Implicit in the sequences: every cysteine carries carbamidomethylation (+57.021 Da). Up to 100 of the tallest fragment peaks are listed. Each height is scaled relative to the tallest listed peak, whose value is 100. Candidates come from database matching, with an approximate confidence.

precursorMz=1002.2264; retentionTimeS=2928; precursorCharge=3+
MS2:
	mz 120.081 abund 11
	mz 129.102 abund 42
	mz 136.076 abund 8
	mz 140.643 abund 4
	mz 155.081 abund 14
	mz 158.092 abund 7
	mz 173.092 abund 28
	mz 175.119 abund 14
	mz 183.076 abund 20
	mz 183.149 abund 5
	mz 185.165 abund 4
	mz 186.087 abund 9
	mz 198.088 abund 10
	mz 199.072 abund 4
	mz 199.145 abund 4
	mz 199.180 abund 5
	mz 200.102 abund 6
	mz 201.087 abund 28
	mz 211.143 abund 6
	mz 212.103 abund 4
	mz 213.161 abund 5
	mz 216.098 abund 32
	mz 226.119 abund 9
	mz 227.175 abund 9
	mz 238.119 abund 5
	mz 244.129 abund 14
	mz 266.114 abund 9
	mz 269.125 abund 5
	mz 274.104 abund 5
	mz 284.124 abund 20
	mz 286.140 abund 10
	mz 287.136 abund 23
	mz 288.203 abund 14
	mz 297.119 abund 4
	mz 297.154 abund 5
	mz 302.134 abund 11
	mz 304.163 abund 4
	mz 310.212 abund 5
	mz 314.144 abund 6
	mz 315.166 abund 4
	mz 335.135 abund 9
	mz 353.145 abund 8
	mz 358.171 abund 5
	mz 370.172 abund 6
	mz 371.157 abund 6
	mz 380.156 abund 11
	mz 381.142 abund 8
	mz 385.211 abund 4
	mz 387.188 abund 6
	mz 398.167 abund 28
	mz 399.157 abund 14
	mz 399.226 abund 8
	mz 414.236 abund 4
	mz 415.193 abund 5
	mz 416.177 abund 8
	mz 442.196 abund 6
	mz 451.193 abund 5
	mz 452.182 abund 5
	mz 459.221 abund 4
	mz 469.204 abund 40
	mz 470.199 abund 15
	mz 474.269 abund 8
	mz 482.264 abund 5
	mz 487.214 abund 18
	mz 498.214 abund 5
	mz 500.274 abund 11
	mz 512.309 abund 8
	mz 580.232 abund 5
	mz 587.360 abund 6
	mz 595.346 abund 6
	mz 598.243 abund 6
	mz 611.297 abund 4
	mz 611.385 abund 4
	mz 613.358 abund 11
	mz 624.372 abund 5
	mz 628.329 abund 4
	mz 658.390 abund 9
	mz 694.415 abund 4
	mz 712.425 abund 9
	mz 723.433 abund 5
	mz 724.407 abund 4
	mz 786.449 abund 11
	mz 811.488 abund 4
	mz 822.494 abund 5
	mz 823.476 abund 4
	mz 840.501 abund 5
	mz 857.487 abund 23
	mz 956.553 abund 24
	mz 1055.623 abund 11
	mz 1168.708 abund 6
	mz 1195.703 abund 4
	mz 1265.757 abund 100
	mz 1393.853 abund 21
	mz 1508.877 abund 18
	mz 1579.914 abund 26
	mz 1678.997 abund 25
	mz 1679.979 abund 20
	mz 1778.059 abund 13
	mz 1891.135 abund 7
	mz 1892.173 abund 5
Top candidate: EATNAQTGDLLLVVADKPLVVAQALGELR
ID confidence: high
Runners-up: n/a
Molecular formula: C132H226N36O43
Calculated mass: 3003.6605 Da
Matched intensity: 70%
Backbone bonds with an ion: 21 of 28
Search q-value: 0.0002
Observed mass: 3003.657 Da
Order not fixed by the main ion series: E1-A2, T7-L11, A24-L25, G26-E27
Peaks accounted for: [(175.12, "y1"), (288.20, "y2"), (474.27, "y4"), (658.39, "y6"), (786.45, "y7"), (857.49, "y8"), (956.55, "y9"), (1055.62, "y10"), (1168.71, "y11"), (1265.76, "y12"), (1393.85, "y13"), (1508.88, "y14"), (1579.91, "y15"), (1679.00, "y16"), (1778.06, "y17"), (1891.14, "y18"), (1195.70, "y23(2+)"), (201.09, "b2"), (302.13, "b3"), (416.18, "b4"), (487.21, "b5"), (158.09, "y1-NH3"), (385.21, "y7-NH3(2+)"), (624.37, "y12-H2O(2+)"), (183.08, "b2-H2O"), (284.12, "b3-H2O"), (398.17, "b4-H2O"), (399.16, "b4-NH3"), (469.20, "b5-H2O"), (598.24, "b6-NH3"), (173.09, "a2"), (459.22, "a5"), (183.15, "int. PL-CO"), (185.17, "int. LV-CO"), (186.09, "int. NA"), (198.09, "int. TN-H2O"), (199.15, "int. VV"), (199.18, "int. LL-CO"), (200.10, "int. AQ"), (211.14, "int. PL"), (213.16, "int. LV"), (216.10, "int. TN"), (227.18, "int. LL"), (244.13, "int. DK"), (269.13, "int. ATN-H2O"), (274.10, "int. TGD"), (286.14, "int. GDL"), (287.14, "int. ATN"), (310.21, "int. PLV"), (314.14, "int. NAQ"), (315.17, "int. ADK"), (358.17, "int. ATNA"), (387.19, "int. TGDL"), (399.23, "int. GDLL"), (414.24, "int. VADK"), (415.19, "int. TNAQ")]

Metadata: The peptides result from digestion with trypsin. Instrument = Q Exactive HF; fragmentation = HCD.